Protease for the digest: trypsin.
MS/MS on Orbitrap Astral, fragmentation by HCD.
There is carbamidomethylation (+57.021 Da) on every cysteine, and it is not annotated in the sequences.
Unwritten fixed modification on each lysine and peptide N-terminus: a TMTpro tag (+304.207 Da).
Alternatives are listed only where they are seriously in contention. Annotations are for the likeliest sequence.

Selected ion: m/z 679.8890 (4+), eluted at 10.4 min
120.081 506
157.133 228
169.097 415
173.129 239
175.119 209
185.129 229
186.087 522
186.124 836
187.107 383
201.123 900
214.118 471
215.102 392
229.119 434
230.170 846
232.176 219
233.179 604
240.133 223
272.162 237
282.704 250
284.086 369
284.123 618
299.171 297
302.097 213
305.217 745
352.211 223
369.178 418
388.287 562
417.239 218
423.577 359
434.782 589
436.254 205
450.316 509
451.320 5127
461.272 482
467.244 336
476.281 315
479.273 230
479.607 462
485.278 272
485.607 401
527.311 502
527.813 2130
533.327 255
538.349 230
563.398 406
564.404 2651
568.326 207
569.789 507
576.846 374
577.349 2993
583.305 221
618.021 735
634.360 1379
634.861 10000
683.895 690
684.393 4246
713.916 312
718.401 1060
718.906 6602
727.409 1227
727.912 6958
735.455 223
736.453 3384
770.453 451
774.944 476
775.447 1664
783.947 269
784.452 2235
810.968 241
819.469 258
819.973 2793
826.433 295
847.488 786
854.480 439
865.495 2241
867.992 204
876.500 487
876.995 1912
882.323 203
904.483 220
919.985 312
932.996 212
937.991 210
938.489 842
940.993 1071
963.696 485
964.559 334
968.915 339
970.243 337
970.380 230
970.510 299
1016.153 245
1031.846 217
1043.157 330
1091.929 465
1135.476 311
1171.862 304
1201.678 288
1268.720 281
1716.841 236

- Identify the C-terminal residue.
  Lysine [K].

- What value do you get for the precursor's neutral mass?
  Result 2715.527 Da; calc: (m/z − 1.00728) × 4.

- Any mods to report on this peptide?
  No modifications to list.

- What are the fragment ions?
  451.320 = y1 +K, 564.404 = y2 +L, 282.704 = y2 2+, 736.453 = y4 +GD, 865.495 = y5 +E, 964.559 = y6 +V, 436.254 = b1 +M, 434.782 = b2 2+ +K, 527.813 = b4 2+ +GE, 577.349 = b5 2+ +V, 1268.720 = b6 +D, 634.861 = b6 2+, 684.393 = b7 2+ +V, 727.912 = b8 2+ +S, 784.452 = b9 2+ +L, 819.973 = b10 2+ +A, 876.995 = b11 2+ +N, 847.488 = y5-H2O, 718.906 = b8-H2O 2+, 775.447 = b9-H2O 2+, 810.968 = b10-H2O 2+, 867.992 = b11-H2O 2+, 157.133 = internal-LA-CO, 169.097 = internal-VS-H2O, 173.129 = internal-SL-CO, 185.129 = internal-LA, 186.087 = internal-AN, 186.124 = internal-NV-CO, 187.107 = internal-VS, 201.123 = internal-SL, 214.118 = internal-NV, 215.102 = internal-VD, 229.119 = internal-EV, 272.162 = internal-SLA, 284.086 = internal-EGD-H2O, 299.171 = internal-LAN, 302.097 = internal-EGD

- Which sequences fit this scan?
  MKGEVDVSLANVEGDLK
Match confidence: high
Alternative assignments: n/a

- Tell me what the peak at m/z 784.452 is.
  Assignment for m/z 784.452: b9 2+, i.e. the first 9 residues (MKGEVDVSL), charge 2+.

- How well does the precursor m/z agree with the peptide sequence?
  The theoretical value, m/z 679.8897, yields a relative error of -1.1 ppm.